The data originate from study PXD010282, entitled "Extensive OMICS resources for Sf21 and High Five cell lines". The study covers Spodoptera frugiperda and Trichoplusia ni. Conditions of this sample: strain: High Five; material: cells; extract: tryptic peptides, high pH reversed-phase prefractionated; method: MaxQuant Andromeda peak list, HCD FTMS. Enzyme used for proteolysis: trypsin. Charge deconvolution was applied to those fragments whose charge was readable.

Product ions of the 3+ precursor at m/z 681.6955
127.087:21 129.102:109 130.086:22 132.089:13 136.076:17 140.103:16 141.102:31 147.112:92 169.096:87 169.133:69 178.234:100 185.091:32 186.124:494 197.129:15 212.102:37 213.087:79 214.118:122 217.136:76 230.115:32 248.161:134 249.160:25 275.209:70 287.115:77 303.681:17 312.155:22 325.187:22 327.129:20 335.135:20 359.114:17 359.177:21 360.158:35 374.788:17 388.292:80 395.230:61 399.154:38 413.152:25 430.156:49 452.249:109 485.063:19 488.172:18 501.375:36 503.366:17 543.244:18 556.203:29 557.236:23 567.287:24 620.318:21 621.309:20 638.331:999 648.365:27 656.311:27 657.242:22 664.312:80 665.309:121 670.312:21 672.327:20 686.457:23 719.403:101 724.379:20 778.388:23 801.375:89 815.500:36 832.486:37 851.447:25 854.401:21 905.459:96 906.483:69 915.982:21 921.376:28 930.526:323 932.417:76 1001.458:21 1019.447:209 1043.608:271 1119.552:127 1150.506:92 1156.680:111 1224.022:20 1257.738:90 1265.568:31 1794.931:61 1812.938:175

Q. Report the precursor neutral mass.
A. Taking the proton mass 1.00728 off the m/z and then multiplying by 3 gives 2042.065 Da.

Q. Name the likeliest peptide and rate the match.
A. {"NVQTNNDTLLDENAILKK": "99%"}

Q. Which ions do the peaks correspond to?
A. y1-18 = 129.10; y1-17 = 130.09; y1 = 147.11; a2 = 186.12; b2 = 214.12; y2 = 275.21; y3 = 388.29; int(DENA) = 430.16; y4 = 501.38; y6 = 686.46; y7 = 815.50; y15^2+ = 851.45; y16-18^2+ = 906.48; y8 = 930.53; y9 = 1043.61; y10 = 1156.68; y11 = 1257.74; y16-17 = 1812.94

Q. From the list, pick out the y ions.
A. y1, y2, y3, y4, y6, y7, y8, y9, y10, y11 and y15.

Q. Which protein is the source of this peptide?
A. CAP-Gly domain-containing linker protein 1-like isoform X1 (LOC113491690, A0A7E5V8H7, Trichoplusia ni), residues 1080 to 1097.